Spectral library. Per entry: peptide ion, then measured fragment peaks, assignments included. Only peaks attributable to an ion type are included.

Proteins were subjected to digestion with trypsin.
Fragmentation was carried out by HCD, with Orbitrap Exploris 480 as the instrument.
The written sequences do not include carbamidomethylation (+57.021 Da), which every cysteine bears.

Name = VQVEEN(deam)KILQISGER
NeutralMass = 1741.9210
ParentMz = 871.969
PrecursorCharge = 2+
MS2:
101.07 / 11 <immonium Q>
102.06 / 12 <immonium E>
175.12 / 17 <y1>
200.14 / 9 <a2>
211.11 / 15 <b2-NH3>
228.13 / 100 <b2>
327.20 / 28 <b3>
448.21 / 22 <y4>
456.25 / 18 <b4>
561.30 / 15 <y5>
585.29 / 11 <b5>
689.36 / 21 <y6>
708.87 / 13 <y12^2>
709.37 / 15 <y12^2 M+1>
758.41 / 49 <y13^2>
802.44 / 40 <y7>
813.93 / 15 <y14-NH3^2>
822.44 / 18 <y14^2>
828.42 / 14 <b7>
862.96 / 23 <p-H2O^2>
863.46 / 35 <p-NH3^2>
915.53 / 41 <y8>
941.50 / 13 <b8>
1043.62 / 27 <y9>
1158.65 / 57 <y10>
1287.69 / 39 <y11>
1416.74 / 33 <y12>
1515.81 / 36 <y13>
Probability correct: 0.99

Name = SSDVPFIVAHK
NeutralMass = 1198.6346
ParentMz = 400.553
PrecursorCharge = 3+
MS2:
110.07 / 30 <immonium H>
120.08 / 100 <immonium F>
129.10 / 71 <y1-H2O>
147.08 / 50 <a2>
147.11 / 31 <y1>
175.07 / 17 <b2>
217.13 / 24 <int(PF-CO)>
245.13 / 20 <int(PF)>
284.17 / 24 <y2>
290.10 / 25 <b3>
308.17 / 13 <int(VAH)>
355.21 / 23 <y3>
389.17 / 19 <b4>
406.25 / 67 <y7^2>
454.28 / 57 <y4>
486.21 / 14 <b5>
567.36 / 37 <y5>
714.44 / 20 <y6>
811.48 / 50 <y7>
Probability correct: 0.99

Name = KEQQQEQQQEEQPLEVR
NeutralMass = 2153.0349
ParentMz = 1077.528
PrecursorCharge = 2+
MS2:
175.12 / 36 <y1>
274.19 / 39 <y2>
386.21 / 9 <b3>
403.23 / 19 <y3>
497.24 / 8 <b4-NH3>
613.37 / 93 <y5>
625.29 / 8 <b5-NH3>
642.32 / 10 <b5>
741.43 / 32 <y6>
771.36 / 19 <b6>
870.47 / 20 <y7>
899.42 / 14 <b7>
939.95 / 7 <y15-H2O^2>
948.96 / 9 <y15^2>
999.51 / 23 <y8>
1027.48 / 14 <b8>
1069.02 / 100 <p-NH3^2>
1127.57 / 25 <y9>
1155.54 / 10 <b9>
1255.63 / 20 <y10>
1284.58 / 12 <b10>
1383.70 / 25 <y11>
1413.63 / 19 <b11>
1512.73 / 20 <y12>
1541.68 / 33 <b12>
1640.79 / 14 <y13>
1768.85 / 10 <y14>
1880.88 / 10 <b15>
Probability correct: 0.99